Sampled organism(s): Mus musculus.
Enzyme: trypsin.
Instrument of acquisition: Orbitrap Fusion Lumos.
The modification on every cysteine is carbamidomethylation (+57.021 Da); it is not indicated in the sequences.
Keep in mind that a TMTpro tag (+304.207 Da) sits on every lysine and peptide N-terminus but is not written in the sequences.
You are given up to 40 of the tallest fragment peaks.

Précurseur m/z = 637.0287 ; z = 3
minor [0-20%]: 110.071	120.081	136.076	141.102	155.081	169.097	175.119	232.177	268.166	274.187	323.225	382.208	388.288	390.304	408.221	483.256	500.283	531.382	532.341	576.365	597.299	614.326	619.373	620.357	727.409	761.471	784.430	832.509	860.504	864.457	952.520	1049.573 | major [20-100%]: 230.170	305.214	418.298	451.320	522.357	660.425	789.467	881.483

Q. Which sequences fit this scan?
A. IIEEAPAPGINPEVR
Confidence: very strong

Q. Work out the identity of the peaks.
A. internal AP-CO (141.10), internal PG (155.08), internal AP (169.10), y1 (175.12), internal PGI (268.17), y2 (274.19), tag ion (305.21), internal PGIN (382.21), a1 (390.30), b1 (418.30), y4-NH3 (483.26), y4 (500.28), b2 (531.38), y5-NH3 (597.30), y5 (614.33), b3 (660.43), y6 (727.41), a4 (761.47), y7 (784.43), b4 (789.47), a5 (832.51), b5 (860.50), y8-NH3 (864.46), y8 (881.48), y9 (952.52), y10 (1049.57)

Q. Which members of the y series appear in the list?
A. y1, y2, y4, y5, y6, y7, y8, y9 and y10.

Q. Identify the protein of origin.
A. Methylcrotonoyl-CoA carboxylase subunit alpha, mitochondrial (Mccc1, Q99MR8), residues 281 to 295.

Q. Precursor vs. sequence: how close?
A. theoretical_mz=637.0286; error=+0.1 ppm.

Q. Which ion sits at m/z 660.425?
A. The peak at m/z 660.425 comes from b3, that is, the first 3 residues (IIE), charge 1+.